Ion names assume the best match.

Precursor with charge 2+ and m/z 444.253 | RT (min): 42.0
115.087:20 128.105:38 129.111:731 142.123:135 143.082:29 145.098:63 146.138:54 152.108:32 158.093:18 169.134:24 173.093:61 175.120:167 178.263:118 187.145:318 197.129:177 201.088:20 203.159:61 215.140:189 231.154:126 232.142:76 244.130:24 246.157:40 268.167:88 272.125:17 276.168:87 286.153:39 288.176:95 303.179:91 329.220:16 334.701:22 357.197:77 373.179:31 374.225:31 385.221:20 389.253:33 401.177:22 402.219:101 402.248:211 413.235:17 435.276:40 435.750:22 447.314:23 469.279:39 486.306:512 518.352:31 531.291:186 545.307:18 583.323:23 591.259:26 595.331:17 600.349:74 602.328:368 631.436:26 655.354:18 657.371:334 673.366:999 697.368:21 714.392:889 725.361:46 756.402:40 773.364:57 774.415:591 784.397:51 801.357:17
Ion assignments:
mz,ion
175.120,y(1) +R
246.157,y(2) +A
303.179,y(3) +G
402.248,y(4) +V
531.291,y(5) +E
602.328,y(6) +A
673.366,y(7) +A
774.415,y(8) +T
215.140,b(2) +IT
158.093,y(1)-NH3
286.153,y(3)-NH3
385.221,y(4)-NH3
655.354,y(7)-H2O
756.402,y(8)-H2O
197.129,b(2)-H2O
268.167,b(3)-H2O
187.145,a(2)
115.087,AA-CO internal
143.082,AA internal
145.098,TA-CO internal
173.093,TA internal
201.088,AE internal
244.130,TAA internal
272.125,AAE internal
Interpretation: ITAAEVGAR - 0.99
Modifications: none
Elemental formula: C37H66N12O13
Theoretical neutral mass: 886.4872 Da
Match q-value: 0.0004
Species: Rhizobium etli
Observed mass: 886.491 Da
Order not fixed by the main ion series: none

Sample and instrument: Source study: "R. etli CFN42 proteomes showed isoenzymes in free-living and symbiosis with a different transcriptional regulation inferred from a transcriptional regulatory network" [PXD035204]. Organism of origin: Rhizobium etli CFN 42. Conditions of this sample: strain: CFN42; material: bacteroids from root nodules; setting: symbiosis with Phaseolus vulgaris; time: 18 days post-inoculation. Digestion was done with trypsin. Acquisition: HCD on LTQ.